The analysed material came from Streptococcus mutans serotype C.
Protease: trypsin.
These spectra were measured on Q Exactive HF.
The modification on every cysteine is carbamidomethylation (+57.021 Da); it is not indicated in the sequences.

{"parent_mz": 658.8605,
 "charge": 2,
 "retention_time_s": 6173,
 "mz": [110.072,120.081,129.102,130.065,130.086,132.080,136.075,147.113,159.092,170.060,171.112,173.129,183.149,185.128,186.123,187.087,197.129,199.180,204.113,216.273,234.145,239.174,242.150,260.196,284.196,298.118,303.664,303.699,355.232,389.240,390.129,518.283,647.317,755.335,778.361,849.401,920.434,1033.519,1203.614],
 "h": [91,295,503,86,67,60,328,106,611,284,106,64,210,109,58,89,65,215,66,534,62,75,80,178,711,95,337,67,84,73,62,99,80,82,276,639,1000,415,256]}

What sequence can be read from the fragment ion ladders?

Given a precursor m/z of 658.8605 and a charge of 2+, the neutral mass equals 1315.706 Da.

Start at 19.018 (water plus a proton) and follow the y series from the C-terminus:
y1 147.113: +128.095 = K
y2 260.196: +113.083 = L/I
y3 389.240: +129.044 = E
y4 518.283: +129.043 = E
y5 647.317: +129.034 = E
y6 778.361: +131.044 = M
y7 849.401: +71.040 = A
y8 920.434: +71.033 = A
y9 1033.519: +113.085 = L/I
y11 1203.614: +170.095 = a mass that would fit A + V, or G + L/I
Step from the last y ion to MH+: 113.10 = L/I

b series read N-terminus first; origin at a proton (1.007):
b2 171.112: +170.105 = a mass that would fit A + V, or G + L/I
b3 284.196: +113.084 = L/I

The complement of y 1203.614 lies 57.01 from b 171.112: G

It matches IGIIAAMEEELK, which is 1315.706 Da by calculation. Caveat: nothing in these steps tells L from I.

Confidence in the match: near certain, 99%
Fragment ions: y8 920.434, b3 284.196, y7 849.401, y1-H2O 129.102, y9 1033.519, y6 778.361, y11 1203.614, y2 260.196, int IA 185.128, b2 171.112, y1 147.113, y4 518.283, int GIIA 355.232, y5 647.317, y3 389.240, y1-NH3 130.086, int MEE 390.129